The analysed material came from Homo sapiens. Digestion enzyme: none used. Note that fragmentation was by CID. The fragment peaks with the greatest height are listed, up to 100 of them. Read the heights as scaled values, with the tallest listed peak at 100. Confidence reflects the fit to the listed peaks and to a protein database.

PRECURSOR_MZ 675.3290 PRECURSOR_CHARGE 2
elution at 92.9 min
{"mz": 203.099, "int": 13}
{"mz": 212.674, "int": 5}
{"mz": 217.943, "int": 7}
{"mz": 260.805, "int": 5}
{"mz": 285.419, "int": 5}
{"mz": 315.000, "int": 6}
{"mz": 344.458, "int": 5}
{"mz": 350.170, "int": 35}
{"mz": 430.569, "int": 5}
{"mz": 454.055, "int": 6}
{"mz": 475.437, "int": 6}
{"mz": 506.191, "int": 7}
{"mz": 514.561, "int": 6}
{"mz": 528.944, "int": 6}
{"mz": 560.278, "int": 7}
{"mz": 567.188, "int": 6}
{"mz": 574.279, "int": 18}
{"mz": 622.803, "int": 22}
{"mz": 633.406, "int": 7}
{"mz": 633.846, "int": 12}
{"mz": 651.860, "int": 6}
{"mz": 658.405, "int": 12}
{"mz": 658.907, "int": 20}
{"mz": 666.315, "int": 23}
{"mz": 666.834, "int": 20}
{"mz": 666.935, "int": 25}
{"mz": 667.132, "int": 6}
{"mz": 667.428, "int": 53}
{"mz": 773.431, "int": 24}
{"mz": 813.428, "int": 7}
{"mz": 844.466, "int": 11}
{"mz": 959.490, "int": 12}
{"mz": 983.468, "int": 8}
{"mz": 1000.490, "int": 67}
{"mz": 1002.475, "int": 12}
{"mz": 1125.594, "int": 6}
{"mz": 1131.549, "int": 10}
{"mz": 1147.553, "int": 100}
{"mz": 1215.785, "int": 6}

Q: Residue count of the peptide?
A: Residues: 13.

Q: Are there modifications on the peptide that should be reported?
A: No, there is none to report.

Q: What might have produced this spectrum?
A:
1) FAGDDAPRAVFPS: 99%

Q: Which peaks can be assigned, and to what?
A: 1147.553 (b11); 1000.490 (b10); 350.170 (y3); 773.431 (y7); 666.315 (p-H2O^2+); 622.803 (b12^2+); 574.279 (b11^2+); 203.099 (y2); 959.490 (y9); 844.466 (y8); 1131.549 (y11); 983.468 (b10-NH3); 506.191 (b5)

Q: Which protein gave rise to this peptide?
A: Actin, cytoplasmic 2 (ACTG1, P63261), residues 21 to 33 (not unique: other genes encoding it, 9).

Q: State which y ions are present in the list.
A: y2, y3, y7, y8, y9 and y11.